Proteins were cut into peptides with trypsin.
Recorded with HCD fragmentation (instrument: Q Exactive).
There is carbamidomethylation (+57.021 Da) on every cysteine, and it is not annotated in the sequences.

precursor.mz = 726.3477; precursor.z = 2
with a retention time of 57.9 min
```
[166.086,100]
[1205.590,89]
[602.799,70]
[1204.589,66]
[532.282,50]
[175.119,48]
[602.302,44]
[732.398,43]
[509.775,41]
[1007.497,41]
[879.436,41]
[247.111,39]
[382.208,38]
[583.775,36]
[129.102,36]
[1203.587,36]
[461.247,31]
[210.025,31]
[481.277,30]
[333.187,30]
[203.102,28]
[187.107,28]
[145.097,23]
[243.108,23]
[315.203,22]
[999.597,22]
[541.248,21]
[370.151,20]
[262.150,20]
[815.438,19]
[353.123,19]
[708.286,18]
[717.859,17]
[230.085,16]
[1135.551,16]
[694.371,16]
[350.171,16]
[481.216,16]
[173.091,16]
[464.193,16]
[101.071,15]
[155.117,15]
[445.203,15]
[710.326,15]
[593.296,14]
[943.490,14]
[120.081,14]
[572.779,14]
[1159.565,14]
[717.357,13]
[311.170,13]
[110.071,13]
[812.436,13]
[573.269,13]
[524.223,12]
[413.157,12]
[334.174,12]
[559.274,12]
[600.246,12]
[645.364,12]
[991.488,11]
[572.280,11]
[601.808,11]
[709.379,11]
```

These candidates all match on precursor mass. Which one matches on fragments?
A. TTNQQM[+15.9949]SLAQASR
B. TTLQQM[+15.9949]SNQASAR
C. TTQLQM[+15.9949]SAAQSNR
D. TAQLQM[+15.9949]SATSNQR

Answer: A
Match counts for b and y ions: 13 for A, 4 for B, 2 for C and 2 for D.

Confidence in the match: 99%
Ions assigned: {"y5+": 532.282, "y1+": 175.119, "y7+": 732.398, "y9+": 1007.497, "y8+": 879.436, "y4+": 461.247, "y3+": 333.187, "b2+": 203.102, "y2+": 262.150, "y8-CH4SO+": 815.438, "y10+": 1135.551, "imm(Q)": 101.071, "b4+": 445.203, "y9-CH4SO+": 943.490, "b5+": 573.269, "y10-H2O++": 559.274, "y6+": 645.364}